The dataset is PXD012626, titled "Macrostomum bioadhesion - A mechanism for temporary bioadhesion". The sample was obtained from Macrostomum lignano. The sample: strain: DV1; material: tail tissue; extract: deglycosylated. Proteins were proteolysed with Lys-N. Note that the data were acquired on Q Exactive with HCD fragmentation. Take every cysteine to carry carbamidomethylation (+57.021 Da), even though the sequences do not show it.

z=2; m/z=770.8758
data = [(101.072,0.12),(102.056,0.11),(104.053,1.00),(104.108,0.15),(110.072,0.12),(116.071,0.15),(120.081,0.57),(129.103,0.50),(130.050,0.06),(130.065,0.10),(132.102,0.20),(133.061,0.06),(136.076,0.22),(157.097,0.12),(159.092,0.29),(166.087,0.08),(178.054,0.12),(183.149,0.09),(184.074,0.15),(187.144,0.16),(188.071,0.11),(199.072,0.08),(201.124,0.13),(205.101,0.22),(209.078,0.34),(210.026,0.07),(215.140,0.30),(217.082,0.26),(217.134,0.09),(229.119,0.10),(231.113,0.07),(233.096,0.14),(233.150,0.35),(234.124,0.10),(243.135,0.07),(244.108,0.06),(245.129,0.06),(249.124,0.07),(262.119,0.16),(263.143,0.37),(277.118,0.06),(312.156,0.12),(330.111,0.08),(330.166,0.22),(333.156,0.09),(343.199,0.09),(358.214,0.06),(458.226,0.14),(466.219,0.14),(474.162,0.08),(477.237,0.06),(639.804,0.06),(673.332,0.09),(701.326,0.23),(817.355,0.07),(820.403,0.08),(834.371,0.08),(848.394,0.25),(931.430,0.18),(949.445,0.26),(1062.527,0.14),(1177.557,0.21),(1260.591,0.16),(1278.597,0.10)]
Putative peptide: KVDDGWFTLDTML
Confidence: 99%
Chemical formula: C70H105N15O22S | Precursor error: +5.9 ppm
Fragment annotation:
mz,ion
132.10,y1+
263.14,y2+
343.20,b3+
458.23,b4+
701.33,b6+
848.39,b7+
949.45,b8+
1062.53,b9+
1177.56,b10+
1278.60,b11+
639.80,b11++
931.43,b8-H2O+
466.22,b8-H2O++
1260.59,b11-H2O+
673.33,a6+
820.40,a7+
187.14,TL-CO internal
199.07,DT-H2O internal
201.12,LD-CO internal
205.10,TM-CO internal
215.14,TL internal
217.08,DT internal
229.12,LD internal
231.11,FT-H2O internal
233.10,TM internal
244.11,GW internal
249.12,FT internal
312.16,TLD-H2O internal
330.17,TLD internal
474.16,DDGW internal
477.24,FTLD internal
104.05,imm(M)
120.08,imm(F)
159.09,imm(W)